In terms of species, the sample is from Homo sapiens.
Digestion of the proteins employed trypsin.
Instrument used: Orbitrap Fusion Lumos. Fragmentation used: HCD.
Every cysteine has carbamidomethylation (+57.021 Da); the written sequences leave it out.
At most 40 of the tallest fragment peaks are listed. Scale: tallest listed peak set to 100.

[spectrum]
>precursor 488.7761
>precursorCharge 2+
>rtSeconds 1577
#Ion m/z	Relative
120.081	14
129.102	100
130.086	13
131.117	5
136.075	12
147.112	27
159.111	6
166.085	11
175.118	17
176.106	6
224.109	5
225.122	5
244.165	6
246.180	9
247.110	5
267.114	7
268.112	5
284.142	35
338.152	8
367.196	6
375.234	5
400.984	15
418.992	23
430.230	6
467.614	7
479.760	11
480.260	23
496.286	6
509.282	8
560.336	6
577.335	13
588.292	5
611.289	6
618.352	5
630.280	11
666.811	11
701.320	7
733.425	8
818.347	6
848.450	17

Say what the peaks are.
129.102 [y1-H2O], 130.086 [y1-NH3], 136.075 [immonium Y], 147.112 [y1], 367.196 [y3], 480.260 [parent-NH3++], 577.335 [y5], 733.425 [y7], 848.450 [y8]

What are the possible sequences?
  KDGVPIGYK (near certain)

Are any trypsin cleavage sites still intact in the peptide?
Yes, 1: after K1.

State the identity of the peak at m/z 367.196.
Assignment for m/z 367.196: y3, i.e. the last 3 residues (GYK), charge 1+.

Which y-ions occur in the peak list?
y1, y3, y5, y7 and y8.